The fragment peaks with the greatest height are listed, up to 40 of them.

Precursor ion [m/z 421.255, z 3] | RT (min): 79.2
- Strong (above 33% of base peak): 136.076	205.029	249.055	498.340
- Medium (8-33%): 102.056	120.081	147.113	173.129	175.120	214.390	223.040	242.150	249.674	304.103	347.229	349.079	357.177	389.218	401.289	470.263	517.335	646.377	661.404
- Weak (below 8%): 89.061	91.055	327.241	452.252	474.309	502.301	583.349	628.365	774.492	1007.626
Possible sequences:
#1 TVSSILYPLLR: 99%
Modified residues: none; Bonds covered: 5 of 10; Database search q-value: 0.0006; Taxon: Mus musculus; Observed mass: 1260.743 Da; Order taken from the database: T1-I5
Fragment annotation: 175.120 [y1], 401.289 [y3], 498.340 [y4], 249.674 [y4(2+)], 661.404 [y5], 774.492 [y6], 357.177 [b4-H2O], 470.263 [b5-H2O], 583.349 [b6-H2O], 173.129 [a2], 136.076 [imm(Y)]

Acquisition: The analysed material came from Mus musculus. The sample: material: nuclear extract; extract: GFP-trap immunoprecipitate. Enzyme used for proteolysis: trypsin. Fragment spectra were generated by HCD and measured on Q Exactive HF-X.